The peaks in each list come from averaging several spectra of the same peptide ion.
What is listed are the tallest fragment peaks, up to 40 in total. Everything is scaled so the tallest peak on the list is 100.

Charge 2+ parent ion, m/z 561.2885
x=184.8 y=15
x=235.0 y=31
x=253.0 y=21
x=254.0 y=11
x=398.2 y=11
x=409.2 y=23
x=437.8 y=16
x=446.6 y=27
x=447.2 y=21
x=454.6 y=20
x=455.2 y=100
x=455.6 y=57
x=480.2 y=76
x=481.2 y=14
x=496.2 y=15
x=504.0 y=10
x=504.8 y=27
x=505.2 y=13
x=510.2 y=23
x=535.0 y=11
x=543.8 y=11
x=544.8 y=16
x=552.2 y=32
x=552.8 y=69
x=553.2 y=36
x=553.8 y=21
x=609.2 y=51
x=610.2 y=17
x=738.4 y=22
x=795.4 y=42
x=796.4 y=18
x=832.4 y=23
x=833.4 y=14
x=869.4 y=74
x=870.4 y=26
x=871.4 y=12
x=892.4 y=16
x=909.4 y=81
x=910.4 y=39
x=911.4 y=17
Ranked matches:
1. IVNGEEARPH (99%)
Modified residues: none; Elemental formula: C47H76N16O16; Calculated monoisotopic mass: 1120.5625 Da; Intensity explained: 65%; Bonds covered: 8 of 9
Matched peaks: {"235.0": "y2-H2O", "253.0": "y2", "398.2": "y7^2+", "409.2": "y3", "455.2": "y8^2+", "480.2": "y4", "481.2": "y4 isotope", "496.2": "b5-NH3", "504.8": "y9^2+", "552.2": "p-H2O^2+", "553.2": "p-NH3^2+", "609.2": "y5", "610.2": "y5 isotope", "738.4": "y6", "795.4": "y7", "796.4": "y7 isotope", "869.4": "b8", "870.4": "b8 isotope", "892.4": "y8-NH3", "909.4": "y8", "910.4": "y8 isotope"}

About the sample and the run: Organism(s): Danio rerio. The data were collected using CID fragmentation. Expect fragment mass errors of up to 0.5 m/z.